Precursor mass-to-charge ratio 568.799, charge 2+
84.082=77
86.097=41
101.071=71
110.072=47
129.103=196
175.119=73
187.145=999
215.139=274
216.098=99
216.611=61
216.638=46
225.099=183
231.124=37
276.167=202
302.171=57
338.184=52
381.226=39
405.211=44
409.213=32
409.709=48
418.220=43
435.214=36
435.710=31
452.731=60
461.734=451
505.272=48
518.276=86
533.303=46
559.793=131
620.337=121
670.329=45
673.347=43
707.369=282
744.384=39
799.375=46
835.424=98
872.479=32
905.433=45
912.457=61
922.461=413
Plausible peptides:
- TLSQSSKETR - 99%
Modified residues: none
Molecular formula: C45H81N15O19
Calculated monoisotopic mass: 1135.5833 Da
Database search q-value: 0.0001
From protein: E3 ubiquitin-protein ligase RBBP6 (Rbbp6, P97868)
Position in protein: 1443-1452
Taxon: Mus musculus
Stretches of unproven order: none
Explained peaks: 84.082 [K-17 immonium], 86.097 [L/I immonium], 101.071 [Q immonium], 175.119 [y1], 187.145 [a2], 215.139 [b2], 216.098 [int. SQ], 276.167 [y2], 302.171 [b3], 405.211 [y3], 409.213 [y7-18(2+)], 409.709 [y7-17(2+)], 418.220 [y7(2+)], 452.731 [y8-18(2+)], 461.734 [y8(2+)], 518.276 [y9(2+)], 533.303 [y4], 559.793 [p-18(2+)], 620.337 [y5], 707.369 [y6], 835.424 [y7], 905.433 [y8-17], 922.461 [y8]

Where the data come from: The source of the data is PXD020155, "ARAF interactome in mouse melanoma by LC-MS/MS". The sample analysed here came from Mus musculus. Sample details: strain: NRAS-mutated mouse melanoma cells; material: cultured melanoma cells; medium: HAM F-12 with 10% fetal bovine serum; extract: anti-ARAF immunoprecipitation, on-bead tryptic digest. The sample was digested using trypsin. Mass spectrometer: Q Exactive HF-X. Fragmentation method: HCD.